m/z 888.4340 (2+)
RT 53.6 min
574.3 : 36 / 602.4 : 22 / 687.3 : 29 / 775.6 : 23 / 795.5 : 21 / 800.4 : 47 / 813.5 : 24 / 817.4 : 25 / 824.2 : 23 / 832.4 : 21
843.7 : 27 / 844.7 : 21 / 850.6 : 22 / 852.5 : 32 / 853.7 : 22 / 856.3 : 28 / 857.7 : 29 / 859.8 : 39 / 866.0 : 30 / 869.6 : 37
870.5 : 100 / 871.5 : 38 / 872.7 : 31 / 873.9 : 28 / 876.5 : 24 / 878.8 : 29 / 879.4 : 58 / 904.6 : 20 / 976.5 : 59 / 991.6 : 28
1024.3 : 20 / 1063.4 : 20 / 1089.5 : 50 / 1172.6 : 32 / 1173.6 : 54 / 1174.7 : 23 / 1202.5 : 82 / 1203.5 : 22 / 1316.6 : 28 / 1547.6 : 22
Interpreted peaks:
- 574.3: y6
- 687.3: y7 +L
- 800.4: y8 +L
- 976.5: b8
- 1089.5: b9 +L
- 1202.5: b10 +L
- 1316.6: b11 +N
- 1547.6: b14 +SSG
- 879.4: p-H2O 2+
- 1203.5: b10 isotope
Call: HSFFDDNILLNSSGPL, 90%
Modifications: none
Theoretical neutral mass: 1774.8526 Da
Mass error: +0.5 ppm
Bonds covered: 5 of 15
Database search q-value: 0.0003
Stretches of unproven order: H1-I8, S12-G14, P15-L16

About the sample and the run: Sample details: run type: standard; material: synthetic tryptic peptide pool. How were the spectra acquired? On Orbitrap Fusion ETD, using CID. Fragment masses are of low resolution, good to about 0.5 m/z. No biological sample was used; the peptides were synthesised.